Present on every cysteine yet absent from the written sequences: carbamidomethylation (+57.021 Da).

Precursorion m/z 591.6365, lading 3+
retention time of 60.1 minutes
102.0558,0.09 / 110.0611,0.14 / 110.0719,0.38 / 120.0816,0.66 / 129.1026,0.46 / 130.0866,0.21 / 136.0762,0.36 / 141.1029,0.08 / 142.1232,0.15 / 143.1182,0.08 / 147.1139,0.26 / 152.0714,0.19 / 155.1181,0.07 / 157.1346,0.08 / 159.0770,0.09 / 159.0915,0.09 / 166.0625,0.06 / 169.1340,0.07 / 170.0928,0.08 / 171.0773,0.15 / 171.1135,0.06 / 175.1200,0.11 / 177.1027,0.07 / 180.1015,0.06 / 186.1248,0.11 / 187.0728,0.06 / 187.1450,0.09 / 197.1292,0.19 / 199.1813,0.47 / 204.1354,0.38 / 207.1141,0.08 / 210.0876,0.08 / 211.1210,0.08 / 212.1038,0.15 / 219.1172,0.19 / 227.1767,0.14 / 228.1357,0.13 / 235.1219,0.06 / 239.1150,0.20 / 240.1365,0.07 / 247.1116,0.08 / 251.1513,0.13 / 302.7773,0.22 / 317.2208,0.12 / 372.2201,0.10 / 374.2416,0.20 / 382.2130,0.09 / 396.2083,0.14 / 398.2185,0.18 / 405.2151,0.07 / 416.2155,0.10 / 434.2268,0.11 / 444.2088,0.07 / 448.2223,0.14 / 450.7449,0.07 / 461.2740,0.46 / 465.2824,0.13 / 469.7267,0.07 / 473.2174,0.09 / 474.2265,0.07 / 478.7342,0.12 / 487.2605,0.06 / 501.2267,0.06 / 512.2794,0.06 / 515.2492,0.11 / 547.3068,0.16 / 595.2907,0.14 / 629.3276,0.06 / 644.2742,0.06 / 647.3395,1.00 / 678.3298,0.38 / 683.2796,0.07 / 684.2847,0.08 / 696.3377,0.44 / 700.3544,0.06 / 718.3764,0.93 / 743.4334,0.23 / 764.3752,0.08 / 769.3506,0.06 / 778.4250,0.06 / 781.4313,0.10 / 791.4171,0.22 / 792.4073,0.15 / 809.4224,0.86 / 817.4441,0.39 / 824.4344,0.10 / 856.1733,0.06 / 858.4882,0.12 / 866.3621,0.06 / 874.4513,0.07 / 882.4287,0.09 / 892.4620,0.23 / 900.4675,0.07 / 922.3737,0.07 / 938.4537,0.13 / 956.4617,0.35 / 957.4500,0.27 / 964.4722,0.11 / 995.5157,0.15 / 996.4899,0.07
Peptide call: KGFDFTLM(ox)VAGESGLGK [firm]
Mods: oxidation on M8; Chemical formula: C79H125N19O25S; Backbone bonds with an ion: 13 of 16; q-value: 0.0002; Stretches of unproven order: K1-G2, F3-D4, G11-E12
Ion assignments: 102.06 is imm. E | 120.08 is imm. F | 129.10 is y1-18 | 130.09 is y1-17 | 143.12 is int. VA-28 | 147.11 is y1 | 159.08 is int. GE-28 | 171.11 is int. VA | 186.12 is b2 | 187.07 is int. GE | 204.14 is y2 | 219.12 is int. M(ox)V-28 | 228.14 is int. VAG | 247.11 is int. M(ox)V | 317.22 is y3 | 374.24 is y4 | 396.21 is b7-18^2 | 405.22 is b7^2 | 448.22 is b4 | 461.27 is y5 | 469.73 is b8-18^2 | 474.23 is y10-17^2 | 478.73 is b8^2 | 595.29 is b5 | 629.33 is y7-18 | 647.34 is y7 | 678.33 is b6-18 | 696.34 is b6 | 718.38 is y8 | 781.43 is a7 | 791.42 is b7-18 | 809.42 is b7 | 817.44 is y9 | 892.46 is b8-64 | 938.45 is b8-18 | 956.46 is b8

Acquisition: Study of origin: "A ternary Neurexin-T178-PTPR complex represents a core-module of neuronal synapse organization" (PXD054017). The study covers Mus musculus and Rattus norvegicus. Protease used: trypsin. Note that fragmentation was by HCD.